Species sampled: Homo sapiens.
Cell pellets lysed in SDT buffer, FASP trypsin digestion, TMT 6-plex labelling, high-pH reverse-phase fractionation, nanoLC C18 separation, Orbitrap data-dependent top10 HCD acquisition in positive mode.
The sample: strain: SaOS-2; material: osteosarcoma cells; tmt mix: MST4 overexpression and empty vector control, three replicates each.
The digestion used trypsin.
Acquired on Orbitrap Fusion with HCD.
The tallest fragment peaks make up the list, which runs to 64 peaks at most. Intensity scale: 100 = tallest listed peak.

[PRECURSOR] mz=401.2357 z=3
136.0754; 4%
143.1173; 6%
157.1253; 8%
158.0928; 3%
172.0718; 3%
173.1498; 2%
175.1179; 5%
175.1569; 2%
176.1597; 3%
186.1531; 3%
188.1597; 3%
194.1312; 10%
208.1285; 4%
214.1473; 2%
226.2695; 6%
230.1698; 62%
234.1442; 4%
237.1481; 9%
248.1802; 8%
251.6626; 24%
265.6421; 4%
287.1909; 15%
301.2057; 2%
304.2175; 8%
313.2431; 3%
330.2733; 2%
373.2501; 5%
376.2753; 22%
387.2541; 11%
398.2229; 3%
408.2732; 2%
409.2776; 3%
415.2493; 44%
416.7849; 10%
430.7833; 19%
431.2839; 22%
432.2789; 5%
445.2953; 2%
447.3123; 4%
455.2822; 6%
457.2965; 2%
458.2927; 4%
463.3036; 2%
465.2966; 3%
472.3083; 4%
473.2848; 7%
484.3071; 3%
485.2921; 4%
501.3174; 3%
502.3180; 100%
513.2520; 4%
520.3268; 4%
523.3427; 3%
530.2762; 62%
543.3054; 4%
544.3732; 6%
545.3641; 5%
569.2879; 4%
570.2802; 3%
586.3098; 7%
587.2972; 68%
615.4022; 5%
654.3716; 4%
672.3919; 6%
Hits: not identified
Neutral mass: 1200.685 Da